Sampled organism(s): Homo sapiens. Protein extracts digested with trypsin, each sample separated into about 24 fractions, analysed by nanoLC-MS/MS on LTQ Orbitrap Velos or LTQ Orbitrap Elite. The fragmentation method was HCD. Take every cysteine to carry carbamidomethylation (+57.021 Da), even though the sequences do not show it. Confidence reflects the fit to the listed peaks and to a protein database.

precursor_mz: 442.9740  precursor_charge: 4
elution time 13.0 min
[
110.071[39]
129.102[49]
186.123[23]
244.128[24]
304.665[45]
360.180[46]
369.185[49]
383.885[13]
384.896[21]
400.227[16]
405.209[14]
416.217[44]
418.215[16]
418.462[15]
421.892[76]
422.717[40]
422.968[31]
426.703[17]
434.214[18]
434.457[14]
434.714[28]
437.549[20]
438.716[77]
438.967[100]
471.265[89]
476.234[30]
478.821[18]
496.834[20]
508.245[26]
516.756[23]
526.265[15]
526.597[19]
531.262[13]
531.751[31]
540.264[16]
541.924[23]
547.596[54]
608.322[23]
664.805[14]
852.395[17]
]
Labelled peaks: 244.128 = y2+, 400.227 = y3+, 471.265 = y4+, 608.322 = y5+, 304.665 = y5++, 369.185 = y6++, 852.395 = y7+, 426.703 = y7++, 476.234 = y8++, 540.264 = y9++, 547.596 = y14+++, 186.123 = b2+, 516.756 = b9++, 360.180 = y6-H2O++, 531.262 = y9-H2O++, 531.751 = y9-NH3++, 508.245 = b9-NH3++, 438.716 = prec-NH3++++, 110.071 = Imm-H, 438.967 = prec-NH3++++ isotope
Call: KGKQTM[Oxidation]QVDEHARPQ
Confidence in the match: 99%
Competing matches: none found
Theoretical neutral mass: 1767.8686 Da; Error: -1.0 ppm; Backbone bonds with an ion: 10 of 14; From protein: 3-ketoacyl-CoA thiolase, mitochondrial (ACAA2, P42765); Location: 212-226; Neutral mass: 1767.867 Da; Residues the ladder does not order: K3-M6, P14-Q15